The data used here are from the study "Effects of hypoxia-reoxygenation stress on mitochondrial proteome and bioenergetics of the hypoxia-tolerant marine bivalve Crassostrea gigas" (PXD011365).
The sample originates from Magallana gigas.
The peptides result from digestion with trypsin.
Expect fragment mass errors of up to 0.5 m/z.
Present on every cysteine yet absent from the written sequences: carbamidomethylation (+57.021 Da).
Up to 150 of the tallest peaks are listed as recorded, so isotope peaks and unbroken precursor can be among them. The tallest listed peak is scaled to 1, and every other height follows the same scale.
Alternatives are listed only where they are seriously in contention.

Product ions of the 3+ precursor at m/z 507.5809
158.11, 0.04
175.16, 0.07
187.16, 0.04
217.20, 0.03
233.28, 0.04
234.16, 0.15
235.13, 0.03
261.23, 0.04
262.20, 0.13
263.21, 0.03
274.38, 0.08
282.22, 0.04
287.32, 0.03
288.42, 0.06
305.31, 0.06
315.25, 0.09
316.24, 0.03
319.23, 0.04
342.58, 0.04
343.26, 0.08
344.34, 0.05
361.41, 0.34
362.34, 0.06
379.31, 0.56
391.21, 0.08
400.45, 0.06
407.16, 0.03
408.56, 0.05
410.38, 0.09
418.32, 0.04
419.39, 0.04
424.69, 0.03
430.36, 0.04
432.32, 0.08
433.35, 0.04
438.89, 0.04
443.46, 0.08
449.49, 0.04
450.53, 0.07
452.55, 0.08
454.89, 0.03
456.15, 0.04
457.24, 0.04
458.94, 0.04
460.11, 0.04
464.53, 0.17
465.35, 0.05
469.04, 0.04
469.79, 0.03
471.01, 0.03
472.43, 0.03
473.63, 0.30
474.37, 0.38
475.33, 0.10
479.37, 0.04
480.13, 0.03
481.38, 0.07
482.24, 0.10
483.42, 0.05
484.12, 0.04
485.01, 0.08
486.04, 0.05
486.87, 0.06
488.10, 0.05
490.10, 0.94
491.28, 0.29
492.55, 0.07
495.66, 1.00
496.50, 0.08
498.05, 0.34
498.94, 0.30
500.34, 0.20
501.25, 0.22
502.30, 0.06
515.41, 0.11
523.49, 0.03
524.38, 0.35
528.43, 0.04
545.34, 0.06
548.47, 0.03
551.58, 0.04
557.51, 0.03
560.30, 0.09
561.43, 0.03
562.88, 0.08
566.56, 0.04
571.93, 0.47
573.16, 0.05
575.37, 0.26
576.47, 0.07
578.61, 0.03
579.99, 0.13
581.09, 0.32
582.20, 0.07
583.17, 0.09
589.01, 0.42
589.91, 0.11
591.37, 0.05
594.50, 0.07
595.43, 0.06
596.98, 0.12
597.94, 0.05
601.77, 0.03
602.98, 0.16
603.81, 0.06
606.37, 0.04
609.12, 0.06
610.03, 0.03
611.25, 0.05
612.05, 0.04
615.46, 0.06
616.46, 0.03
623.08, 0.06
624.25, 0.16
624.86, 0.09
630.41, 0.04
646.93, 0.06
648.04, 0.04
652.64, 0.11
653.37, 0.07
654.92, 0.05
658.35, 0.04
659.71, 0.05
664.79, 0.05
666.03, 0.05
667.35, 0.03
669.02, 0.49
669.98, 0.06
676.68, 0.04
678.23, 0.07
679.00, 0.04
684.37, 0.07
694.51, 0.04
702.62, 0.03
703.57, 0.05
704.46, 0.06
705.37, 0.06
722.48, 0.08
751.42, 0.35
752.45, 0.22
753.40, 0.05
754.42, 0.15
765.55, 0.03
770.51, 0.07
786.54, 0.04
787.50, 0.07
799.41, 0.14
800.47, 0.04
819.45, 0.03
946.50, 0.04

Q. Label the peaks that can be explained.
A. {"175.16": "y1+", "274.38": "y2+", "361.41": "y3+", "474.37": "y4+", "575.37": "y5+", "722.48": "y6+", "500.34": "b5+", "684.37": "b7+", "799.41": "b8+", "946.50": "b9+", "473.63": "b9++", "524.38": "b10++", "581.09": "b11++", "624.25": "b12++", "410.38": "y7-H2O++", "482.24": "b5-H2O+", "515.41": "b10-H2O++", "571.93": "b11-H2O++", "362.34": "y3+ isotope", "475.33": "y4+ isotope", "576.47": "y5+ isotope", "800.47": "b8+ isotope"}

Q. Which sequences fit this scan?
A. HSTSSPSDFTLSVR, 0.99